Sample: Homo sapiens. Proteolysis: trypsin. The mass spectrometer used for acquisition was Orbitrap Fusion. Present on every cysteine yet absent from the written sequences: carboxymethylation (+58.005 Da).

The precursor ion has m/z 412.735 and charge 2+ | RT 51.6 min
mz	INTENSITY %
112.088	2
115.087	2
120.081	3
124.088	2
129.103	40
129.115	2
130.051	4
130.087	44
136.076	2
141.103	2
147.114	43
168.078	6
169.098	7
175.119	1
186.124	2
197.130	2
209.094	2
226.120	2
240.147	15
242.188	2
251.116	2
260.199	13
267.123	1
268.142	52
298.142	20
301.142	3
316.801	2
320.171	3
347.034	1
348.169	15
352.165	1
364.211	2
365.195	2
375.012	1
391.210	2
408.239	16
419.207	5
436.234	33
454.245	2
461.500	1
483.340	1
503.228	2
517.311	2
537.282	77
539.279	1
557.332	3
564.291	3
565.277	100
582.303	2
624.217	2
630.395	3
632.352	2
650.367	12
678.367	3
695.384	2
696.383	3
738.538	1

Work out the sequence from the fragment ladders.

Precursor record: m/z 412.735 | charge 2+ | neutral mass 823.455 Da.

With water plus a proton (19.018) as the starting point, the y ladder from the C-terminus reads:
y1 147.114: +128.096 = K
y2 260.199: +113.085 = L/I
y 557.332: +297.133 = a gap (residues unknown)
From the last y ion to the intact peptide (MH+): 267.13 = a gap (residues unknown)

Take a proton (1.007) as the start and read the b series from the N-terminus:
b 268.142: +267.135 = a gap (residues unknown)
b 365.195: +97.053 = P
b 436.234: +71.039 = A
b 565.277: +129.043 = E
b 678.367: +113.090 = L/I
MH+ - H2O - last b ion: 128.09 = K

That gives <gap 267.135>PAELK; these steps do not settle the rest. Leu and Ile weigh the same, so both are written L.

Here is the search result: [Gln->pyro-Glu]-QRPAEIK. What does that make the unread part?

[Gln->pyro-Glu]-QR accounts for the 267.135 gap (calc. 267.133).
The whole peptide comes to 823.455 Da, against 823.455 measured.

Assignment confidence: 99%
What each peak is: b5 = 565.277 | a5 = 537.282 | b2 = 268.142 | y1-17 = 130.087 | y1 = 147.114 | y1-18 = 129.103 | b4 = 436.234 | internal PAE = 298.142 | a4 = 408.239 | b3-17 = 348.169 | a2 = 240.147 | y2 = 260.199 | a6 = 650.367 | internal PA = 169.098 | b4-17 = 419.207 | b6 = 678.367 | y5 = 557.332 | internal PA-28 = 141.103 | R-17 immonium = 112.088 | internal RPAE = 454.245 | y2-18 = 242.188 | R immonium = 129.115 | b3 = 365.195 | b2-17 = 251.116